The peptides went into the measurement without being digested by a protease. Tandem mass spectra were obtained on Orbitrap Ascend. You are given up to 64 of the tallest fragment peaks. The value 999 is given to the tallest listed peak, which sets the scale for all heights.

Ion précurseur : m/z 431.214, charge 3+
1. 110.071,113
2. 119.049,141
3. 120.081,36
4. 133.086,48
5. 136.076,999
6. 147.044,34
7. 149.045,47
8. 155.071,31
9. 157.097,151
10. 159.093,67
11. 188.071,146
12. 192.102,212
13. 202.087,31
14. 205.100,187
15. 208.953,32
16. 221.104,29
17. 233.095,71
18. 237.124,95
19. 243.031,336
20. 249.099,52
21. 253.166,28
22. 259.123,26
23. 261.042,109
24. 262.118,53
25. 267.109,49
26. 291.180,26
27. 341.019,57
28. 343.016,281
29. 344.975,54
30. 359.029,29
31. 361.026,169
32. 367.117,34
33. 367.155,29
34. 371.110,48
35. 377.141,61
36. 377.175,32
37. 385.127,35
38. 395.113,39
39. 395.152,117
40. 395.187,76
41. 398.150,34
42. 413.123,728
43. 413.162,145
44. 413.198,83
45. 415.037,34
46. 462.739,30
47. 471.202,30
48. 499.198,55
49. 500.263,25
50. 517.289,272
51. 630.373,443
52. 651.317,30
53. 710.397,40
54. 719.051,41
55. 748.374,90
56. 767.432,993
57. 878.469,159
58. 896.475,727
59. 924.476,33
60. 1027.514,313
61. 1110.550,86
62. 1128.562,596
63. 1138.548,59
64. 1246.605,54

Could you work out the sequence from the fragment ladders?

With m/z 431.214 and charge 3+, the precursor has a neutral mass of 1290.620 Da.

y ladder, read from the C-terminal end, beginning with water plus a proton (19.018):
y1 205.100: +186.082 = W
y2 262.118: +57.018 = G
y4 517.289: +255.171 = possibly R + V (order not shown)
y5 630.373: +113.084 = L/I
y6 767.432: +137.059 = H
y7 896.475: +129.043 = E
y8 1027.514: +131.039 = M
y9 1128.562: +101.048 = T
MH+ exceeds the last y ion by 163.07, corresponding to Y

Together the steps give YTMEHL(255.171 Da)GW, with each open stretch written as its mass. Leu and Ile weigh the same, so both are written L.

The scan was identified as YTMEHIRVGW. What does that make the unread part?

255.171 = RV (calculated 255.170)
The peptide's calculated mass is 1290.618 Da.

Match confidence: firm
Assignments: y1+ at 205.100; y2+ at 262.118; y4+ at 517.289; y5+ at 630.373; y6+ at 767.432; y7+ at 896.475; y8+ at 1027.514; y9+ at 1128.562; y4-NH3+ at 500.263; y7-H2O+ at 878.469; y9-H2O+ at 1110.550; a2+ at 237.124; int. VG at 157.097; int. TM at 233.095; int. EH-H2O at 249.099; int. EH at 267.109; int. MEH at 398.150; int. TMEH at 499.198; imm H at 110.071; imm Y at 136.076; imm W at 159.093